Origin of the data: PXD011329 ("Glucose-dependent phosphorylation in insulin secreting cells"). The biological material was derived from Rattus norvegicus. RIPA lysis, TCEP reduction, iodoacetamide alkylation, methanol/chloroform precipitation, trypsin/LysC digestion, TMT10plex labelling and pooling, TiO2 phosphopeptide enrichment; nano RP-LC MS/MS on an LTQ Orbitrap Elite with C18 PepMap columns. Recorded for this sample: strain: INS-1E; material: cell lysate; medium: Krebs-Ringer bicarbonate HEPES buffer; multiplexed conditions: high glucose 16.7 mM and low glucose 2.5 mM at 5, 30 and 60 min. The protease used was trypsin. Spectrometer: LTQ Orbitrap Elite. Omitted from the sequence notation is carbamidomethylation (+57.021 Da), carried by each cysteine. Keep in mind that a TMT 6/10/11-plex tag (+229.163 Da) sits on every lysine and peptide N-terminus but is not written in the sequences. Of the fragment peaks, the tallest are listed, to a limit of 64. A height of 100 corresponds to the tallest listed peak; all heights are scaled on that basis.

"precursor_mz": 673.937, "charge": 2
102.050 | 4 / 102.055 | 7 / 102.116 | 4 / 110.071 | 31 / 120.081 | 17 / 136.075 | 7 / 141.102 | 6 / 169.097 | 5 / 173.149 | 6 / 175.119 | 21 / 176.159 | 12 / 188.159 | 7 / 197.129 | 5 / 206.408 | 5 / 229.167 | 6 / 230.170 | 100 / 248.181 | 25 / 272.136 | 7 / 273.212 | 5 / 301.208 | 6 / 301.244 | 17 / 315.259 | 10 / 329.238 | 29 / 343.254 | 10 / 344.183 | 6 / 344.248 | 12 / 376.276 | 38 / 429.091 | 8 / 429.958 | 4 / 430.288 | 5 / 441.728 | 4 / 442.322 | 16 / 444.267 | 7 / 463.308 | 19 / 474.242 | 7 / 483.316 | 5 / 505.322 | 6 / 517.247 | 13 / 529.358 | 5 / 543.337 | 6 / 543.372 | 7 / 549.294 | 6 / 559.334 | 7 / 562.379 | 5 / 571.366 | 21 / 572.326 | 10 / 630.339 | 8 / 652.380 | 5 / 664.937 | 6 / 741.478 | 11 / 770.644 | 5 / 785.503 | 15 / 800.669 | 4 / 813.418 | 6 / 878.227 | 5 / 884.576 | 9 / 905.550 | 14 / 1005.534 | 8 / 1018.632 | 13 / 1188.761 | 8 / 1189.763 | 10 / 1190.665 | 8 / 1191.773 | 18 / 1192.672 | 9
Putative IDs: {"VLTELVSK": 0.99}
Mods: only the fixed ones | Formula: C56[13C]8H113N11[15N]2O17 | Theoretical neutral mass: 1345.8586 Da | Explained intensity: 42% | Cleavages seen: 6 of 7 | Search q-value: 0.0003
Annotated peaks: 376.276 -> y1, 463.308 -> y2, 562.379 -> y3, 905.550 -> y6, 1018.632 -> y7, 329.238 -> b1, 442.322 -> b2, 543.372 -> b3, 785.503 -> b5, 884.576 -> b6, 444.267 -> y6-H2O(2+), 301.244 -> a1, 664.937 -> precursor-H2O(2+), 344.183 -> LTE internal, 102.055 -> Imm-E, 230.170 -> cleaved tag